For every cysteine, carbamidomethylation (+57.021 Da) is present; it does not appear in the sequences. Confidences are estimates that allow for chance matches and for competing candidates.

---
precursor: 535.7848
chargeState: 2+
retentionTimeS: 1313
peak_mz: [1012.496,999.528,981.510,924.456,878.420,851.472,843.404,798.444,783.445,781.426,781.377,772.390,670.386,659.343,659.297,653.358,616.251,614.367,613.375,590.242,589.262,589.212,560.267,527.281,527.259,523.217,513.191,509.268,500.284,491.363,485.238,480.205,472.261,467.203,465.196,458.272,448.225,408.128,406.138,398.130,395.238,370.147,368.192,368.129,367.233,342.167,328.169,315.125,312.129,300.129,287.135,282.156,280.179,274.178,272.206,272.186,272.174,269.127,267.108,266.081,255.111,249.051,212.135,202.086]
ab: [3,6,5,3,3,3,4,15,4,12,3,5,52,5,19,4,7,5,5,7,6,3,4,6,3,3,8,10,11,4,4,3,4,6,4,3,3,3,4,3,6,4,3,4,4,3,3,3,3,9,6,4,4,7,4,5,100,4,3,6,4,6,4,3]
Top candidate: ASNQGLIDPR
Confidence in the match: near certain
Calculated monoisotopic mass: 1069.5516 Da
Error: +3.2 ppm
Intensity explained: 48%
Bond coverage: 6 of 9
Precursor neutral mass: 1069.555 Da
Peak identities:
- 255.111: b3-18
- 272.174: y2
- 300.129: int(NQG)
- 500.284: y4
- 613.375: y5
- 653.358: y6-17
- 670.386: y6
- 781.377: b8-18
- 781.426: y7-17
- 798.444: y7
- 878.420: b9-18
- 981.510: y9-18
- 999.528: y9

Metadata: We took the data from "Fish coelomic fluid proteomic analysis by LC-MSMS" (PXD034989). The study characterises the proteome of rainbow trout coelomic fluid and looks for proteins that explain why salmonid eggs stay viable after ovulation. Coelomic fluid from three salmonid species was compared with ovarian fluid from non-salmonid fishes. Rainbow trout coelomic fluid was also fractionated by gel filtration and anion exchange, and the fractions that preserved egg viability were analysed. Proteolytic enzyme: trypsin. Acquired on timsTOF Pro.